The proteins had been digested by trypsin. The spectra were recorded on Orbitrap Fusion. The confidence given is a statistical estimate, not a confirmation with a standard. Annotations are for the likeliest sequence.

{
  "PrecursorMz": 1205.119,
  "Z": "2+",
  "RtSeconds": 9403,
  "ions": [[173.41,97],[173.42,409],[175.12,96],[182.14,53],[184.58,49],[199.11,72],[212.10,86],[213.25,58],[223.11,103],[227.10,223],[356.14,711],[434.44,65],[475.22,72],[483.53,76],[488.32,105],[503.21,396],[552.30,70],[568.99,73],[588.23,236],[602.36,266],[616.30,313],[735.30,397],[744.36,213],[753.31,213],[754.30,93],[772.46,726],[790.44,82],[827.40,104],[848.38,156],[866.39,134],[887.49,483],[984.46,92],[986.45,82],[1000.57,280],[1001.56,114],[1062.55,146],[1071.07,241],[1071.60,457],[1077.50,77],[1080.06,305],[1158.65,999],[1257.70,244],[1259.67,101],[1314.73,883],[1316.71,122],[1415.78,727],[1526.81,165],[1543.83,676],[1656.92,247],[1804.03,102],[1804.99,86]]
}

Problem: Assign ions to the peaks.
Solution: [(1158.65, "y11"), (1314.73, "y13"), (1415.78, "y14"), (772.46, "y7"), (356.14, "int(PEE)"), (1543.83, "y15"), (887.49, "y8"), (735.30, "b6-H2O"), (503.21, "int(PEEF)"), (616.30, "int(PEEFI)"), (1080.06, "y20(2+)"), (1000.57, "y9"), (602.36, "y5"), (1656.92, "y16"), (1257.70, "y12"), (1071.07, "y20-H2O(2+)"), (588.23, "b5-H2O"), (227.10, "int(PE)"), (753.31, "b6"), (1526.81, "y15-NH3"), (848.38, "b7-H2O"), (866.39, "b7"), (488.32, "y4"), (223.11, "a2"), (175.12, "y1"), (199.11, "int(PE-CO)")]

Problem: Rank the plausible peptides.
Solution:
* SYPEEFIQTGVSAIDGLNTLVR [99%]

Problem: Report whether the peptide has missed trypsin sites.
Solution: Count: 0.

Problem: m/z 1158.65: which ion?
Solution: It is y11 at m/z 1158.65: the last 11 residues (SAIDGLNTLVR), charge 1+.